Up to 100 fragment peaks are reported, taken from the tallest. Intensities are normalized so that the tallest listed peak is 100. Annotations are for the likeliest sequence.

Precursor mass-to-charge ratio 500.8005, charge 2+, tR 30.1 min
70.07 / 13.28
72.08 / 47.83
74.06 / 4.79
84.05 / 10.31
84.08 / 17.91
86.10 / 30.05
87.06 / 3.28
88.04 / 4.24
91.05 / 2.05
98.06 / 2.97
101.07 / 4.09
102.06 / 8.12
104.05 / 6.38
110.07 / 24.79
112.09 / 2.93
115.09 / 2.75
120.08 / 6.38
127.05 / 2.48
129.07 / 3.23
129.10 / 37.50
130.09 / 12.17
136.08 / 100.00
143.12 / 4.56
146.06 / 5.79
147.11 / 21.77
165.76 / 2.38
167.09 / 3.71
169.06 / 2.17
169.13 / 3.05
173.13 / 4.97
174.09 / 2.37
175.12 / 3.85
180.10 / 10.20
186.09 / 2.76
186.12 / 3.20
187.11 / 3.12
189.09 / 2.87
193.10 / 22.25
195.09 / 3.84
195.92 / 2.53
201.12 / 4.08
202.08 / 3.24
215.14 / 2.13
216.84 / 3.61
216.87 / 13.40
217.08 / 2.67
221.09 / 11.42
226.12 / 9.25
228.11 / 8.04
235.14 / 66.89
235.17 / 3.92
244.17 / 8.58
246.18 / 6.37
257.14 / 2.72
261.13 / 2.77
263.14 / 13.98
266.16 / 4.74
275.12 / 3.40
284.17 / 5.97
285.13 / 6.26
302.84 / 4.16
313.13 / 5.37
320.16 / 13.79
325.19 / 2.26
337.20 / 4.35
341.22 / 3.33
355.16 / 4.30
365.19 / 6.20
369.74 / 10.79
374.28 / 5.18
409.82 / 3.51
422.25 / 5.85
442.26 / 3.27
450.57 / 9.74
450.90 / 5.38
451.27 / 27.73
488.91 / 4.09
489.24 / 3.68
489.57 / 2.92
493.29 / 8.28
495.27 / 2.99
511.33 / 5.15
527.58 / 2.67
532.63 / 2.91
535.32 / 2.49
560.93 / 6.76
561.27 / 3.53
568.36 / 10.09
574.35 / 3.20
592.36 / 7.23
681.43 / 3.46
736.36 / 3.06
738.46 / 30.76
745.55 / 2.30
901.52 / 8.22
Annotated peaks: 147.11: y1, 246.18: y2, 374.28: y3, 511.33: y4, 568.36: y5, 681.43: y6, 341.22: y6^2, 738.46: y7, 369.74: y7^2, 901.52: y8, 451.27: y8^2, 263.14: b2, 320.16: b3, 129.10: y1-H2O, 130.09: y1-NH3, 235.14: a2, 167.09: GH-CO internal, 193.10: YG-CO internal, 195.09: GH internal, 221.09: YG internal, 266.16: HK internal, 365.19: GLGH internal, 422.25: GHKV internal, 72.08: Imm-V, 84.08: Imm-K-NH3, 86.10: Imm-L/I, 110.07: Imm-H, 136.08: Imm-Y
Proposed sequence: VYGLGHKVK
ID confidence: 0.99
Modifications: none; Monoisotopic mass: 999.5866 Da; Intensity explained: 64%; Bonds covered: 8 of 8; From protein: HECT domain E3 ubiquitin protein ligase 4 (Hectd4, E9Q2E4); Protein positions: 3043-3051; Neutral mass: 999.586 Da; Stretches of unproven order: none

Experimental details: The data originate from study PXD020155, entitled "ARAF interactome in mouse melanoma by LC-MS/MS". Organism(s): Mus musculus. Experimental condition: strain: NRAS-mutated mouse melanoma cells; material: cultured melanoma cells; medium: HAM F-12 with 10% fetal bovine serum; extract: anti-ARAF immunoprecipitation, on-bead tryptic digest. Digestion enzyme: trypsin. Tandem mass spectra were obtained on Q Exactive HF-X by means of HCD fragmentation.